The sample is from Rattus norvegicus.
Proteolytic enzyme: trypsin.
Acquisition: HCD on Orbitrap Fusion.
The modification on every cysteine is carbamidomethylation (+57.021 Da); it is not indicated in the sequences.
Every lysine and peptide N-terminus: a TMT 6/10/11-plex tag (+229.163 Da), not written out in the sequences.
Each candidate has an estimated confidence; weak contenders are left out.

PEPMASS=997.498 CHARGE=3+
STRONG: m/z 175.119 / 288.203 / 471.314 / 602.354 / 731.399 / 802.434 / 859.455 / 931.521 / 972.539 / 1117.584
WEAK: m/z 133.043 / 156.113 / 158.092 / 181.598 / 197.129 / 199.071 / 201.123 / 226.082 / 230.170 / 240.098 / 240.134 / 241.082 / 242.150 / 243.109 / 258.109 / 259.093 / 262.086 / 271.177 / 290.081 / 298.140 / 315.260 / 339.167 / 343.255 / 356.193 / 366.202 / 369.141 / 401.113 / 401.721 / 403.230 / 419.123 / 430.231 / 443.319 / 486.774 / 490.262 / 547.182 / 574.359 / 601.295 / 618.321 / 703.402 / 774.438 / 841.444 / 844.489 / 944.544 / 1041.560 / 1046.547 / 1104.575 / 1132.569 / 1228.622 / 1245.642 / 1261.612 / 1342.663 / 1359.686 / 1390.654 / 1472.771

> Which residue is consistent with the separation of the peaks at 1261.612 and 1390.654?
The peaks are 129.042 apart, matching glutamate (E) with residue mass 129.043.

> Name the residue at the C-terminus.
The residue is arginine (R).

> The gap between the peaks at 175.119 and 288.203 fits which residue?
The gap equals 113.084 and corresponds to leucine or isoleucine (L/I), which has a residue mass of 113.084.

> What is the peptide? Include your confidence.
LQMEAGLCEEQLNQADSLLQSDIR, probability 99%

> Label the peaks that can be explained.
y1 (175.119), y2 (288.203), y3 (403.230), y4 (490.262), y5 (618.321), y6++ (366.202), y7 (844.489), y8 (931.521), y9 (1046.547), y10 (1117.584), y11 (1245.642), y12 (1359.686), y13 (1472.771), b1 (343.255), b2 (471.314), b3 (602.354), b4 (731.399), b5 (802.434), b6 (859.455), b7 (972.539), b8 (1132.569), b9 (1261.612), b10 (1390.654), y1-NH3 (158.092), y2-NH3 (271.177), y5-NH3 (601.295), y11-NH3 (1228.622), y12-NH3 (1342.663), b6-H2O (841.444), a1 (315.260), a2 (443.319), a3 (574.359), a4 (703.402), a5 (774.438), a7 (944.544), a8 (1104.575), SL internal (201.123), EQ-H2O internal (240.098), EE-H2O internal (241.082), QL internal (242.150), NQ internal (243.109), EQ internal (258.109), EE internal (259.093), CE-CO internal (262.086), CE internal (290.081), QLN internal (356.193), CEE-H2O internal (401.113), CEE internal (419.123), CEEQ internal (547.182), immonium C(cam) (133.043), tag ion (230.170)

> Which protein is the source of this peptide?
Plectin (Plec, A0A0G2K5T2), residues 606 to 629.

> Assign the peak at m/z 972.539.
m/z 972.539 = b7; the first 7 residues (LQMEAGL), charge 1+.